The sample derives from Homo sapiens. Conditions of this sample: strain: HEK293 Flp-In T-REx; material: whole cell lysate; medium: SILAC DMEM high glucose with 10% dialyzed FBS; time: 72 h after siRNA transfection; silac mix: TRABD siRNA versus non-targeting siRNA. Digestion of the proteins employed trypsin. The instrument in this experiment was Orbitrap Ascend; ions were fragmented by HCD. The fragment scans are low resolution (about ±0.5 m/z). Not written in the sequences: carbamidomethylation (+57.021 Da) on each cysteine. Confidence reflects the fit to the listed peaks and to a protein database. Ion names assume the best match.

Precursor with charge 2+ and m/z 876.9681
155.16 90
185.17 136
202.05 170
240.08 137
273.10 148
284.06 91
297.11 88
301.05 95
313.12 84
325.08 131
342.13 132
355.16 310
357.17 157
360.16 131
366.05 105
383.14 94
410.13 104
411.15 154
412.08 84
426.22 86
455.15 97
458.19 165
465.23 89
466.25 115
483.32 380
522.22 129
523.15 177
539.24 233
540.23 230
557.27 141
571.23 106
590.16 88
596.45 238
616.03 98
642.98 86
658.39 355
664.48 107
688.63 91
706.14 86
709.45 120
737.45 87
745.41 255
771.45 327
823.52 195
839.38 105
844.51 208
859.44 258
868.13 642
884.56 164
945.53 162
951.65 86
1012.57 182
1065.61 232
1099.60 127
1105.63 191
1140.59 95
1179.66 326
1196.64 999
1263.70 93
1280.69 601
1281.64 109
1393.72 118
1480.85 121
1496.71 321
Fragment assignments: 155.16 is y(1), 355.16 is y(3), 483.32 is y(4), 596.45 is y(5), 709.45 is y(6), 823.52 is y(7), 951.65 is y(8), 1065.61 is y(9), 1179.66 is y(10), 1280.69 is y(11), 1393.72 is y(12), 1480.85 is y(13), 202.05 is b(2), 273.10 is b(3), 360.16 is b(4), 466.25 is y(4)-17, 1263.70 is y(11)-17, 185.17 is b(2)-17, 342.13 is b(4)-18, 455.15 is b(5)-18, 557.27 is b(6)-17, 1140.59 is b(11)-17, 868.13 is parent-18(2+), 1281.64 is y(11) 13C
Match: SNASLTNNQNLIQSLK(+8) (prob. 0.99)
Calculated monoisotopic mass: 1751.9257 Da; Mass error: -2.3 ppm; Intensity explained: 41%; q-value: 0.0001; Protein match: Nucleoprotein TPR (TPR, P12270); Precursor neutral mass: 1751.922 Da